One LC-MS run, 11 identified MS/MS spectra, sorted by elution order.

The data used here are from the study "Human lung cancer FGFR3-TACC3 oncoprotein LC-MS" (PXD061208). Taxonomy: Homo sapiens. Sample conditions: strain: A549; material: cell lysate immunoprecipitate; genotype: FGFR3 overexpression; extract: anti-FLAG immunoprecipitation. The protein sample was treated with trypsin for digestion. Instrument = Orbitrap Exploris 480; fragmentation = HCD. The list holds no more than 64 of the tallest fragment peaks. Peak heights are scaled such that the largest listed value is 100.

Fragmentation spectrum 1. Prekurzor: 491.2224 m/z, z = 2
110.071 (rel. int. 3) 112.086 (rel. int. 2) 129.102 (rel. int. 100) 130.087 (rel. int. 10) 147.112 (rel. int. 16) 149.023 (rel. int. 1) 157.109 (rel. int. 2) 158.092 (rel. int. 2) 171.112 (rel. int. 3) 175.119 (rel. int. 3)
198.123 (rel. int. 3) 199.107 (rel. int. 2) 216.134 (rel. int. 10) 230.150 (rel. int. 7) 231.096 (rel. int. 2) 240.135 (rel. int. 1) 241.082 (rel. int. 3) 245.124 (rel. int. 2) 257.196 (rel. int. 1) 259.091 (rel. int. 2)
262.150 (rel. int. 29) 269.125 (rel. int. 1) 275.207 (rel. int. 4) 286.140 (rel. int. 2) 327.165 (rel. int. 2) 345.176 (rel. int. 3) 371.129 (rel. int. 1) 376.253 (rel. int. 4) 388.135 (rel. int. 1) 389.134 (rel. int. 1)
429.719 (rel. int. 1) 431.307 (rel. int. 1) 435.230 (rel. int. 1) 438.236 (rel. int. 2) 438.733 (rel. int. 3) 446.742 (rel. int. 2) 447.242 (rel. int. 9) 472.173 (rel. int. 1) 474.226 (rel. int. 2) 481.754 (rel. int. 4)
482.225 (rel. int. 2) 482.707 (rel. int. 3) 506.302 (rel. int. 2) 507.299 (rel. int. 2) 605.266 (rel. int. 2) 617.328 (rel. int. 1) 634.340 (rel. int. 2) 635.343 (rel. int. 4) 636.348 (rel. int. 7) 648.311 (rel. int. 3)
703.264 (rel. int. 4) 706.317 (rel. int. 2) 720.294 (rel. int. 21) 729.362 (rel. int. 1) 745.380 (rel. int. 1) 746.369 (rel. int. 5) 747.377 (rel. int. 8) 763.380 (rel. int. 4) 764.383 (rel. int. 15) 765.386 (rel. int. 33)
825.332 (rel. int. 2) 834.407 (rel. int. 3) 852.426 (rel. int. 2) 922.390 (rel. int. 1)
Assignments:
  175.119 y1+
  262.150 y2+
  825.332 y7+
  474.226 b4+
  605.266 b5+
  720.294 b6+
  157.109 y1-H2O+
  158.092 y1-NH3+
  245.124 y2-NH3+
  269.125 b2-NH3+
  703.264 b6-NH3+
  482.225 parent-H2O++
  482.707 parent-NH3++
  112.086 immonium R-NH3
Likeliest peptide: RETSMDSR (prob. 0.99)
Explained intensity: 20% | From protein: PC4 and SFRS1-interacting protein (PSIP1, O75475)

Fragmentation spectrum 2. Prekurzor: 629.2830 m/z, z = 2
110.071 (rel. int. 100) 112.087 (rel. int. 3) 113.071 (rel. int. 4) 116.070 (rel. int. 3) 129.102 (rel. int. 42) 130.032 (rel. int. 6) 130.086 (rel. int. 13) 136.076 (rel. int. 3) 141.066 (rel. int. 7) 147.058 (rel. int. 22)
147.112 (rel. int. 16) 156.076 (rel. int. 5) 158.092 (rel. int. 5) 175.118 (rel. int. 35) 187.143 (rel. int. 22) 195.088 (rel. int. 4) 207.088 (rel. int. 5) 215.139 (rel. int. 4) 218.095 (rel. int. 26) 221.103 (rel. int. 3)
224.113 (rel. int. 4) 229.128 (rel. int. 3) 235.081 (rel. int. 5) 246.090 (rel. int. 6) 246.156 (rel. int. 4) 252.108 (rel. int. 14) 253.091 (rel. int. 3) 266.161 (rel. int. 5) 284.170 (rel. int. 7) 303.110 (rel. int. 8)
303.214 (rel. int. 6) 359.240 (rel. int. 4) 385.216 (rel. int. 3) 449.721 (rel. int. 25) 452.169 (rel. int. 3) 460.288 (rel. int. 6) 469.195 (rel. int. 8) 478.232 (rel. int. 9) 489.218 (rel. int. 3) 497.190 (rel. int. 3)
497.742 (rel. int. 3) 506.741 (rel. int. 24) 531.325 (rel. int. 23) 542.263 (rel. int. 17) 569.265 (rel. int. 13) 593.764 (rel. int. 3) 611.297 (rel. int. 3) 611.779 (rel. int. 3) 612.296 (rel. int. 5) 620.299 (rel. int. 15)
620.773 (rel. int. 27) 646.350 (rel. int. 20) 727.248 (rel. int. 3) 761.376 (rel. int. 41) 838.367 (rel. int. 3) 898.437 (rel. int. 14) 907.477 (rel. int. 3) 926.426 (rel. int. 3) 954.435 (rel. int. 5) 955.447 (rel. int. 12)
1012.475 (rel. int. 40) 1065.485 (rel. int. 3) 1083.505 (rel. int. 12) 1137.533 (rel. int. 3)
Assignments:
  175.118 y1+
  246.156 y2+
  359.240 y3+
  460.288 y4+
  531.325 y5+
  646.350 y6+
  761.376 y7+
  898.437 y8+
  449.721 y8++
  955.447 y9+
  478.232 y9++
  1012.475 y10+
  506.741 y10++
  1083.505 y11+
  542.263 y11++
  246.090 b2+
  303.110 b3+
  497.190 b5+
  727.248 b7+
  158.092 y1-NH3+
  229.128 y2-NH3+
  497.742 y10-H2O++
  147.058 a1+
  218.095 a2+
  469.195 a5+
  620.773 parent-NH3++
  187.143 int(TL-CO)
  195.088 int(GH)
  215.139 int(TL)
  252.108 int(GGH)
  253.091 int(HD)
  110.071 immonium H
  112.087 immonium R-NH3
Likeliest peptide: C[+71.0371]AGGHDDATLAR (prob. 0.90)
From protein: DNA ligase 3 (LIG3, P49916)

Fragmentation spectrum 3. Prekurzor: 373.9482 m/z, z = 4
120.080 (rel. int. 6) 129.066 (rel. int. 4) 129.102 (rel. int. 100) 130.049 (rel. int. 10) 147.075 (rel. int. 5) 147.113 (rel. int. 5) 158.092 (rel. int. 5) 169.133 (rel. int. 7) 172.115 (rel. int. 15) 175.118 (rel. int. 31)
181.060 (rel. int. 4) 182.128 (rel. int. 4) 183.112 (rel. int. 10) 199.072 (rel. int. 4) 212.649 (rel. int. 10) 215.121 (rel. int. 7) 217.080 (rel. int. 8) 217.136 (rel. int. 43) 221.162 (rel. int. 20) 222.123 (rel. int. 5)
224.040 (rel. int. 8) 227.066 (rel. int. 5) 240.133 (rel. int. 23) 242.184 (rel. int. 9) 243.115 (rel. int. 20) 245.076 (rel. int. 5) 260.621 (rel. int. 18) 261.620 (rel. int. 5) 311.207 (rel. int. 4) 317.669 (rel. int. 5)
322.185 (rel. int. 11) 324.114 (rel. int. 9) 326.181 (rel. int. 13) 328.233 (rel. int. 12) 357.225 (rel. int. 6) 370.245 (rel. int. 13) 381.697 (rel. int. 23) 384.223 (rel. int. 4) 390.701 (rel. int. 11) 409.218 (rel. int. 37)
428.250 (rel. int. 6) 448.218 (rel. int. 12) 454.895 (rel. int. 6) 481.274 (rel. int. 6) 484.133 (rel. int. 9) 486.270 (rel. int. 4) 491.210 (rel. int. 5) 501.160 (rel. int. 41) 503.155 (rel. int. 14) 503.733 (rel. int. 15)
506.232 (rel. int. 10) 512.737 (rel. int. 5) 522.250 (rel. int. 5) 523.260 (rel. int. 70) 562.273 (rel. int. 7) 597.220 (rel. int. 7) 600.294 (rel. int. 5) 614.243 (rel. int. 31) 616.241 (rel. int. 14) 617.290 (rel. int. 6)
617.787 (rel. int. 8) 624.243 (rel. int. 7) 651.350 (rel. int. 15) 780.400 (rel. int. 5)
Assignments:
  175.118 y1+
  322.185 y2+
  409.218 y3+
  523.260 y4+
  651.350 y5+
  326.181 y5++
  780.400 y6+
  390.701 y6++
  448.218 y7++
  512.737 y8++
  562.273 y9++
  242.184 b2+
  370.245 b3+
  158.092 y1-NH3+
  506.232 y4-NH3+
  317.669 y5-NH3++
  381.697 y6-H2O++
  503.733 y8-H2O++
  617.290 y10-H2O++
  617.787 y10-NH3++
  120.080 immonium F
Likeliest peptide: LKQVEDEKNSFR (prob. 0.99)
Explained intensity: 37% | From protein: Myosin-9 (MYH9, P35579)

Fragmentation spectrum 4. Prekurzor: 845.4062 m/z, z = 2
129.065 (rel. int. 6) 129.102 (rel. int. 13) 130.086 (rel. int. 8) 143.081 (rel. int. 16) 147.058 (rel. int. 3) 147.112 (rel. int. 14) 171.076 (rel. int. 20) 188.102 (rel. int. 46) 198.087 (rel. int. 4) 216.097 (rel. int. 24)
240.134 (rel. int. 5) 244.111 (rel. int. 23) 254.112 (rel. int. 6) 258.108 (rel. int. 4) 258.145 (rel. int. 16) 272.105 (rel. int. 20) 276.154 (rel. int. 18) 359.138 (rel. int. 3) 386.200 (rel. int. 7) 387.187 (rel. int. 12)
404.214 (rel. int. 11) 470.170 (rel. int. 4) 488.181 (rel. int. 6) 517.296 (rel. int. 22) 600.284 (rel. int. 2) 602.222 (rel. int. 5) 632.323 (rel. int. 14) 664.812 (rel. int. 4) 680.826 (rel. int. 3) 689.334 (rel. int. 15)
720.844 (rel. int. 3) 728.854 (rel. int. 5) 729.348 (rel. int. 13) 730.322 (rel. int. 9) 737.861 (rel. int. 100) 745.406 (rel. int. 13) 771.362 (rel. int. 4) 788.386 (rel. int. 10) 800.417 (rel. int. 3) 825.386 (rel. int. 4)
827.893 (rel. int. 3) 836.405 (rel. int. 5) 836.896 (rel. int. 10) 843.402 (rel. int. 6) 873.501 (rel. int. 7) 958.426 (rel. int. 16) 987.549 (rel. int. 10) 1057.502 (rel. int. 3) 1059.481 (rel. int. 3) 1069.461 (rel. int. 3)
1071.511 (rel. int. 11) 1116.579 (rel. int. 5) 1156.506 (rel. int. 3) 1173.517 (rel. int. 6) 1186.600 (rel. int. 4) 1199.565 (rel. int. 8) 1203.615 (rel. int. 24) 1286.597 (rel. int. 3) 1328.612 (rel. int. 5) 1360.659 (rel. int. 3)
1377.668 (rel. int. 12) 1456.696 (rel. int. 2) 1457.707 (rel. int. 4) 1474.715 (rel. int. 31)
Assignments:
  147.112 y1+
  276.154 y2+
  404.214 y3+
  517.296 y4+
  632.323 y5+
  745.406 y6+
  873.501 y7+
  987.549 y8+
  1116.579 y9+
  1203.615 y10+
  1377.668 y11+
  689.334 y11++
  1474.715 y12+
  737.861 y12++
  788.386 y13++
  216.097 b2+
  1173.517 b10+
  1286.597 b11+
  129.102 y1-H2O+
  130.086 y1-NH3+
  258.145 y2-H2O+
  386.200 y3-H2O+
  387.187 y3-NH3+
  1186.600 y10-NH3+
  680.826 y11-NH3++
  1456.696 y12-H2O+
  728.854 y12-H2O++
  729.348 y12-NH3++
  198.087 b2-H2O+
  470.170 b4-NH3+
  188.102 a2+
  836.405 parent-H2O++
  836.896 parent-NH3++
  244.111 int(PC[+71.0371]-CO)
  258.108 int(QE)
  272.105 int(PC[+71.0371])
  359.138 int(PC[+71.0371]S)
  488.181 int(PC[+71.0371]SE)
  602.222 int(PC[+71.0371]SEN)
  1457.707 y12-H2O+ M+1
Likeliest peptide: NTPC[+71.0371]SENKLDIQEK (prob. 0.90)
From protein: ATP-dependent DNA/RNA helicase DHX36 (DHX36, Q9H2U1)

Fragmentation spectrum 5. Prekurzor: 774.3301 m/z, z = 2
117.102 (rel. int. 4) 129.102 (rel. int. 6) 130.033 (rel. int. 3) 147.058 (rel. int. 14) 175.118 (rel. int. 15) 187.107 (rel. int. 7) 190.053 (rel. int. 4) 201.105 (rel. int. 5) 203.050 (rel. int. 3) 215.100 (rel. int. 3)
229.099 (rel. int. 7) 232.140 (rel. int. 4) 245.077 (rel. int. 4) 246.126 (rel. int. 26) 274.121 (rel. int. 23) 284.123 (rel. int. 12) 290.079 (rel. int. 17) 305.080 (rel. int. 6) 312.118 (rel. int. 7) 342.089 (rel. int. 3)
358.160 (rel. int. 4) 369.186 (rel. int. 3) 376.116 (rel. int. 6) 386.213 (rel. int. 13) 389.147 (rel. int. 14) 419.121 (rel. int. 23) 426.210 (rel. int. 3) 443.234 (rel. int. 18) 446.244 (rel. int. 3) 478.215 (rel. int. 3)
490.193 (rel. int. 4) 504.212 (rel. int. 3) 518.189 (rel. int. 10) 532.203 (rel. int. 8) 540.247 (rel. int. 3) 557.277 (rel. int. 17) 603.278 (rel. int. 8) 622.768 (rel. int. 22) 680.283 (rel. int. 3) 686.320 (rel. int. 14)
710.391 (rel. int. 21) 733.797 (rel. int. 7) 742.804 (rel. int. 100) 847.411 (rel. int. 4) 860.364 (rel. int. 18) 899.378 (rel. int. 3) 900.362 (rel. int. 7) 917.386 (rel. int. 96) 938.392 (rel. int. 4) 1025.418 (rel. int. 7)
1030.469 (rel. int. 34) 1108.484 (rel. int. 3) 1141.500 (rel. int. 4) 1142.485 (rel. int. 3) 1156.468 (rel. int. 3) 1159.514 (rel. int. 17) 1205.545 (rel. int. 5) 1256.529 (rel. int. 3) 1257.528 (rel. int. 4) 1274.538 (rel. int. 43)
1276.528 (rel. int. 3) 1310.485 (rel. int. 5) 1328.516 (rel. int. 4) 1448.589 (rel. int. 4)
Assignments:
  175.118 y1+
  232.140 y2+
  386.213 y4+
  443.234 y5+
  557.277 y6+
  686.320 y7+
  860.364 y8+
  917.386 y9+
  1030.469 y10+
  1159.514 y11+
  1274.538 y12+
  1448.589 y13+
  274.121 b2+
  389.147 b3+
  518.189 b4+
  369.186 y4-NH3+
  426.210 y5-NH3+
  540.247 y6-NH3+
  899.378 y9-H2O+
  900.362 y9-NH3+
  1141.500 y11-H2O+
  1142.485 y11-NH3+
  1256.529 y12-H2O+
  246.126 a2+
  490.193 a4+
  245.077 int(DE)
  290.079 int(C[+71.0371]D)
  358.160 int(DEL)
  419.121 int(C[+71.0371]DE)
  532.203 int(C[+71.0371]DEL)
  1257.528 y12-H2O+ M+1
Likeliest peptide: VC[+71.0371]DELGC[+71.0371]ENGPGGR (prob. 0.90)
From protein: ATP-dependent RNA helicase DHX29 (DHX29, Q7Z478)

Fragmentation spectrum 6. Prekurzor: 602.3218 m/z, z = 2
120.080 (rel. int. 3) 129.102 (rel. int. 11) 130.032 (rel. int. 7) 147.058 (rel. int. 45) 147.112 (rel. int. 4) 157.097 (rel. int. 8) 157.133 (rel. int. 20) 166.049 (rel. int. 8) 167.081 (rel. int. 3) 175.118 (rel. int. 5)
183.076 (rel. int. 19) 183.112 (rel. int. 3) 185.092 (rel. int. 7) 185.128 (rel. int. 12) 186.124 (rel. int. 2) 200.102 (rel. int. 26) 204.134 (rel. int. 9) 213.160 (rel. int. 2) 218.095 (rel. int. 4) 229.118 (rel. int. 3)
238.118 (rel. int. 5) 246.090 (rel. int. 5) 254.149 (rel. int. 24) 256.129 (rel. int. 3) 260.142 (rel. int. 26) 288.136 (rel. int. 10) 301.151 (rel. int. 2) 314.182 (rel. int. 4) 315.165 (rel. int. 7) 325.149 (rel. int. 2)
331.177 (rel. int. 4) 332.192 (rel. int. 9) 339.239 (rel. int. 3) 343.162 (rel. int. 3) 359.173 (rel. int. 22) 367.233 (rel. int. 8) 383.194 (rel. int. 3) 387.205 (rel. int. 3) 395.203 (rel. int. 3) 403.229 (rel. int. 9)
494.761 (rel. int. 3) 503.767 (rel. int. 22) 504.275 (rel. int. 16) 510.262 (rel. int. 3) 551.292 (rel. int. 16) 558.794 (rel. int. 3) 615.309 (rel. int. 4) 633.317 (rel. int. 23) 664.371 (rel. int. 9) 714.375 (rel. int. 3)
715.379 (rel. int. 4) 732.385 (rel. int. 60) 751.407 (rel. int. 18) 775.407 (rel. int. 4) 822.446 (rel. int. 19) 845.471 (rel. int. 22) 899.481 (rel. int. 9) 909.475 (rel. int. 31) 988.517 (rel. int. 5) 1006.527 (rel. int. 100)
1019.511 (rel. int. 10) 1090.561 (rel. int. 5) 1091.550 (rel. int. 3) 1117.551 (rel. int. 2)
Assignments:
  147.112 y1+
  204.134 y2+
  332.192 y3+
  403.229 y4+
  504.275 y5+
  633.317 y6+
  732.385 y7+
  845.471 y8+
  1019.511 y9+
  510.262 y9++
  1090.561 y10+
  185.128 b2+
  359.173 b3+
  129.102 y1-H2O+
  186.124 y2-H2O+
  314.182 y3-H2O+
  315.165 y3-NH3+
  615.309 y6-H2O+
  714.375 y7-H2O+
  157.133 a2+
  331.177 a3+
  301.151 int(TAQ)
  387.205 int(C[+71.0371]IV)
Likeliest peptide: LAC[+71.0371]IVETAQGK (prob. 0.90)
From protein: ATP-dependent RNA helicase DHX29 (DHX29, Q7Z478)
Probable second peptide in the scan: AQPSASLGVGYR/2 at m/z 603.32, with y1+ 175.118, b2+ 200.102, y3+ 395.203, y5+ 551.292, y6+ 664.371, y7+ 751.407, y8+ 822.446, y9+ 909.475, y10+ 1006.527

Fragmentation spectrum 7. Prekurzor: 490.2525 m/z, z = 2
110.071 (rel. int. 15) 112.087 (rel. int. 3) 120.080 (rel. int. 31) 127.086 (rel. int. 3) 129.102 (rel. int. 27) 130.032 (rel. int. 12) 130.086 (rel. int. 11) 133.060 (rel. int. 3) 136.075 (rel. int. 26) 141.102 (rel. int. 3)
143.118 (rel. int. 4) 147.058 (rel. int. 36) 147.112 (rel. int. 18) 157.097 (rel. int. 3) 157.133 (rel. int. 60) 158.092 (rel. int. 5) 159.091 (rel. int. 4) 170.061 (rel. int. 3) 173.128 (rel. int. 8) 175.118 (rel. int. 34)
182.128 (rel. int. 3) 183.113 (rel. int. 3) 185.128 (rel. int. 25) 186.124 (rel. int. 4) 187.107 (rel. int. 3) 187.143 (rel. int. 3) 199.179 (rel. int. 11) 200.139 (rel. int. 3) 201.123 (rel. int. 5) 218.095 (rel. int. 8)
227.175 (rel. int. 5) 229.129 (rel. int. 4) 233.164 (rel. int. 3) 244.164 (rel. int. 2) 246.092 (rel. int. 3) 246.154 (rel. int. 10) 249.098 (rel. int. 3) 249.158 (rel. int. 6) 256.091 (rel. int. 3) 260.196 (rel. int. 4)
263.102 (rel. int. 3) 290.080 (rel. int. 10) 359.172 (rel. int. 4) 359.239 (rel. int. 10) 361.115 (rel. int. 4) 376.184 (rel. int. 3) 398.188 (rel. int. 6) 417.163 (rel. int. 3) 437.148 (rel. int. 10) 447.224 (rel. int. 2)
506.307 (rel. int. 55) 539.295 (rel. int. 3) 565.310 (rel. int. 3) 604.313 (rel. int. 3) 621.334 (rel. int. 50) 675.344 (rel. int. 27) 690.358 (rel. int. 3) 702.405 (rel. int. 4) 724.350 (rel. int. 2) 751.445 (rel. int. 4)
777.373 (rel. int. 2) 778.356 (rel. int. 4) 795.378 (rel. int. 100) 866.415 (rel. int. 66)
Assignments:
  175.118 y1+
  246.154 y2+
  359.239 y3+
  506.307 y4+
  621.334 y5+
  795.378 y6+
  398.188 y6++
  866.415 y7+
  185.128 b2+
  359.172 b3+
  158.092 y1-NH3+
  229.129 y2-NH3+
  777.373 y6-H2O+
  778.356 y6-NH3+
  157.133 a2+
  218.095 int(AC[+71.0371]-CO)
  246.092 int(AC[+71.0371])
  263.102 int(DF)
  290.080 int(C[+71.0371]D)
  361.115 int(AC[+71.0371]D)
  376.184 int(DFL)
  437.148 int(C[+71.0371]DF)
  447.224 int(DFLA)
  112.087 immonium R-NH3
  120.080 immonium F
Likeliest peptide: LAC[+71.0371]DFLAR (prob. 0.90)
From protein: pre-rRNA 2'-O-ribose RNA methyltransferase FTSJ3 (FTSJ3, Q8IY81)

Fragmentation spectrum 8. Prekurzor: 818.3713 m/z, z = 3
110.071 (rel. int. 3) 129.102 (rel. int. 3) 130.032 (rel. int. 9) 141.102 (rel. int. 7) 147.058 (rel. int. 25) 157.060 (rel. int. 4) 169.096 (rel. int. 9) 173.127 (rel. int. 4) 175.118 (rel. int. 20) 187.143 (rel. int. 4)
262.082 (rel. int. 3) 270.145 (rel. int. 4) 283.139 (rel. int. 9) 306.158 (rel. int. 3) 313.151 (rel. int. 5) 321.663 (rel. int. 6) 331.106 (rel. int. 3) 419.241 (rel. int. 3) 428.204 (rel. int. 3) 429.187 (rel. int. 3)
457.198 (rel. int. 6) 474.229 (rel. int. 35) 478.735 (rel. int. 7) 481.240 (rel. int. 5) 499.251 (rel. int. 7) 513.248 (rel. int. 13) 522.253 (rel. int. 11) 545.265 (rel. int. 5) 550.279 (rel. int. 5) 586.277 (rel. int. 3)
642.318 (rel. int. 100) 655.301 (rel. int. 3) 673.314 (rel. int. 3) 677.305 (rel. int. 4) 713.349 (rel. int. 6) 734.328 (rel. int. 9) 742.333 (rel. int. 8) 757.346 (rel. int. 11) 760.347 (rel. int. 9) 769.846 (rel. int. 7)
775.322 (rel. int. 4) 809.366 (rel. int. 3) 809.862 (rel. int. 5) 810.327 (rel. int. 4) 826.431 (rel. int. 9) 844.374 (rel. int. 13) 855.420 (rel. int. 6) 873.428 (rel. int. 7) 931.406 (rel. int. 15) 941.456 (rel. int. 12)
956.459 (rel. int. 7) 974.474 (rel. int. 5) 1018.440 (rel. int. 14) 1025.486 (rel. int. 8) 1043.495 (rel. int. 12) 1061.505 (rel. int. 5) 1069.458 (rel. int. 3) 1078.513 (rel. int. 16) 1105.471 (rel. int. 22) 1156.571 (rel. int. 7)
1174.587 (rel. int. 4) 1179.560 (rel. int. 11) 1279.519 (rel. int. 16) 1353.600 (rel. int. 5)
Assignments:
  175.118 y1+
  474.229 y4+
  545.265 y5+
  642.318 y6+
  321.663 y6++
  757.346 y7+
  844.374 y8+
  931.406 y9+
  1018.440 y10+
  1105.471 y11+
  1279.519 y12+
  313.151 b4+
  499.251 b6+
  586.277 b7+
  673.314 b8+
  760.347 b9+
  873.428 b10+
  974.474 b11+
  1061.505 b12+
  1174.587 b13+
  457.198 y4-NH3+
  481.240 b6-H2O+
  655.301 b8-H2O+
  742.333 b9-H2O+
  855.420 b10-H2O+
  956.459 b11-H2O+
  1043.495 b12-H2O+
  1156.571 b13-H2O+
  141.102 int(PA-CO)
  169.096 int(PA)
  262.082 int(C[+71.0371]S)
Likeliest peptide: SPGASVSSSLTSLC[+71.0371]SSSSDPAPSDR (prob. 0.90)
From protein: NHS-like protein 3 (NHSL3, Q9P206)

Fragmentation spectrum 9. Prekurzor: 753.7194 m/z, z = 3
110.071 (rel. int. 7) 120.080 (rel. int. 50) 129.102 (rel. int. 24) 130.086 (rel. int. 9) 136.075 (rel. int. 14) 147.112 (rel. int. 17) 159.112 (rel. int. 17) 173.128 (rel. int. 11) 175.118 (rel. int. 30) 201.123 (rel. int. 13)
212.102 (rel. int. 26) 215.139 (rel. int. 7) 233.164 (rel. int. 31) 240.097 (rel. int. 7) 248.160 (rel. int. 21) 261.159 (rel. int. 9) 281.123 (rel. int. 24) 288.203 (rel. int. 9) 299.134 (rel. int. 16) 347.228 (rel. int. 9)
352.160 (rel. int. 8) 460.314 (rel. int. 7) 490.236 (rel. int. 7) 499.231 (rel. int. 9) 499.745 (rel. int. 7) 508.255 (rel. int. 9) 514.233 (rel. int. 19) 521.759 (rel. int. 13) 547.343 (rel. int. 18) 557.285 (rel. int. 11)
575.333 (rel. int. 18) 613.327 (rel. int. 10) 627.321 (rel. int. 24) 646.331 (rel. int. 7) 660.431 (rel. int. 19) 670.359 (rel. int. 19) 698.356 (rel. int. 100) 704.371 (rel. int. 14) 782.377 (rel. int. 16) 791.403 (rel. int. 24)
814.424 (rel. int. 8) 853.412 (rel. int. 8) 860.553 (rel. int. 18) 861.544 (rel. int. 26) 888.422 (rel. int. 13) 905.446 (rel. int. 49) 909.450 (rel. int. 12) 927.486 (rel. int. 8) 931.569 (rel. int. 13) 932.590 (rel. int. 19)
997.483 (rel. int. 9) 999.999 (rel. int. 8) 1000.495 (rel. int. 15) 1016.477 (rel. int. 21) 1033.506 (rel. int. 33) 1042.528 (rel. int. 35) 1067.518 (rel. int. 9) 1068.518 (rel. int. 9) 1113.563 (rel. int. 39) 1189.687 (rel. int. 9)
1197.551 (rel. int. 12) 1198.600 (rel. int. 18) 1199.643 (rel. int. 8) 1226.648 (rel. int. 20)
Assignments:
  175.118 y1+
  288.203 y2+
  575.333 y4+
  704.371 y5+
  791.403 y6+
  905.446 y7+
  1033.506 y8+
  999.999 y17++
  261.159 b2+
  646.331 b5+
  814.424 b7+
  1042.528 b9+
  1113.563 b10+
  557.285 b10++
  1226.648 b11+
  888.422 y7-NH3+
  1016.477 y8-NH3+
  508.255 y8-H2O++
  233.164 a2+
  120.080 immonium F
  1000.495 y17++ M+1
Likeliest peptide: FLNDRPAIDALQNSEC[+71.0371]LIR (prob. 0.90)
From protein: Centrosome-associated protein 350 (CEP350, Q5VT06)
Probable second peptide in the scan: RNQDLAPNSAEQASILSLVTK/3 at m/z 752.40, with y1+ 147.112, y2+ 248.160, y3+ 347.228, y4+ 460.314, b4+ 514.233, y5+ 547.343, b5+ 627.321, y6+ 660.431, b6+ 698.356, b8+ 909.450, b10+ 1067.518

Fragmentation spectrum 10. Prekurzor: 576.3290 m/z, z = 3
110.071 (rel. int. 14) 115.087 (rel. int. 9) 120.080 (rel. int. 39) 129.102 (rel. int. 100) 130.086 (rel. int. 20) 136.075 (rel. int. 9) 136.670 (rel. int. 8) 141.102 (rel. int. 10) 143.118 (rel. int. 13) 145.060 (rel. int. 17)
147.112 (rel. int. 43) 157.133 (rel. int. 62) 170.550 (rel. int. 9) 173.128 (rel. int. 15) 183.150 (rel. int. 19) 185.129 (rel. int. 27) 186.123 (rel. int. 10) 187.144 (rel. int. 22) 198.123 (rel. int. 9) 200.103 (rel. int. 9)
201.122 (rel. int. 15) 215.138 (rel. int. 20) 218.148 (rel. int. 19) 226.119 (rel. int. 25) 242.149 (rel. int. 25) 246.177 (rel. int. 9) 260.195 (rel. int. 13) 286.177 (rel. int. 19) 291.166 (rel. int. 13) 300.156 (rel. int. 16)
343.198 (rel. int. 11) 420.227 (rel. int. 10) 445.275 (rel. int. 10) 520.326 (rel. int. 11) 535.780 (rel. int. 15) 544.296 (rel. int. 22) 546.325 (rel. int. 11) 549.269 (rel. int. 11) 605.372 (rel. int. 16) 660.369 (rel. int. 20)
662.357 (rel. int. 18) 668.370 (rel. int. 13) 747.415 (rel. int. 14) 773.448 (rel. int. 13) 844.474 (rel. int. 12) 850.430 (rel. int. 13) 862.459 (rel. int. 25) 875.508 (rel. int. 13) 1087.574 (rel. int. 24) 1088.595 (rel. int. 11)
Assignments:
  147.112 y1+
  246.177 y2+
  420.227 y3+
  549.269 y4+
  662.357 y5+
  862.459 y7+
  1087.574 y9+
  544.296 y9++
  185.129 b2+
  286.177 b3+
  129.102 y1-H2O+
  130.086 y1-NH3+
  844.474 y7-H2O+
  535.780 y9-NH3++
  157.133 a2+
  242.149 int(IAG)
  343.198 int(TIAG)
Likeliest peptide: AITIAGIPQSIIEC[+71.0371]VK (prob. 0.90)
From protein: Poly(rC)-binding protein 2 (PCBP2, Q15366)

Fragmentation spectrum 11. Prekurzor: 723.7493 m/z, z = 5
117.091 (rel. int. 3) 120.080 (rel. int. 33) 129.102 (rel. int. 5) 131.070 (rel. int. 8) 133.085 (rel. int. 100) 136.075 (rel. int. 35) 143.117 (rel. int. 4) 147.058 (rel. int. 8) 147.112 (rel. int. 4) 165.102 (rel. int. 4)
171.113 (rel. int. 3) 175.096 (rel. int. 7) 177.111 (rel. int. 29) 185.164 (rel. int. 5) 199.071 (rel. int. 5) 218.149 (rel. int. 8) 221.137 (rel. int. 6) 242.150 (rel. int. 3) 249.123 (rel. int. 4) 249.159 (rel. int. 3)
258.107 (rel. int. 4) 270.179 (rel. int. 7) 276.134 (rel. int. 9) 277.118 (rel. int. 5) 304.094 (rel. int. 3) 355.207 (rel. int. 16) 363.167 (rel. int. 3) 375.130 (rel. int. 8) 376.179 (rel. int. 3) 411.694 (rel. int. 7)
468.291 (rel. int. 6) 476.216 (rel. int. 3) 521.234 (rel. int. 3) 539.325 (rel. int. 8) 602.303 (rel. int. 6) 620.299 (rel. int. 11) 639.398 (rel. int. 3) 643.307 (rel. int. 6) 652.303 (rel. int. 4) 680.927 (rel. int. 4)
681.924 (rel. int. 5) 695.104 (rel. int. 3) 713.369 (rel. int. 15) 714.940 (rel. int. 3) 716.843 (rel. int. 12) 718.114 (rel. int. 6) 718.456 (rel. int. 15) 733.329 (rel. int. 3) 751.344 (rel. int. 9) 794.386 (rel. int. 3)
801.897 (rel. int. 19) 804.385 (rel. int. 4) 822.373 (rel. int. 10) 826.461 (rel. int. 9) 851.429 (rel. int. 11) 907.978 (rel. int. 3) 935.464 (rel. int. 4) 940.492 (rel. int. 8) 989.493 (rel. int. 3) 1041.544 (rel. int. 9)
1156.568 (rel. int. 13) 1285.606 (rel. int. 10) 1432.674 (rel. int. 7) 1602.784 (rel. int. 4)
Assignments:
  147.112 y1+
  218.149 y2+
  355.207 y3+
  468.291 y4+
  539.325 y5+
  713.369 y6+
  826.461 y7+
  940.492 y8+
  1041.544 y9+
  1156.568 y10+
  1285.606 y11+
  643.307 y11++
  1432.674 y12+
  716.843 y12++
  1602.784 y14+
  801.897 y14++
  851.429 y15++
  907.978 y16++
  989.493 y17++
  276.134 b2+
  363.167 b3+
  521.234 b5+
  620.299 b6+
  751.344 b7+
  822.373 b8+
  935.464 b9+
  129.102 y1-H2O+
  602.303 b6-H2O+
  733.329 b7-H2O+
  804.385 b8-H2O+
  794.386 a8+
  143.117 int(AV-CO)
  171.113 int(AV)
  242.150 int(LQ)
  249.123 int(FE-CO)
  258.107 int(QE)
  270.179 int(LVG)
  277.118 int(FE)
  304.094 int(C[+71.0371]E)
  375.130 int(EAC[+71.0371])
  120.080 immonium F
  136.075 immonium Y
Likeliest peptide: FQSSAVMALQEAC[+71.0371]EAYLVGLFEDTNLC[+71.0371]AIHAK (prob. 0.90)
From protein: Histone H3.1 (H3C1, P68431)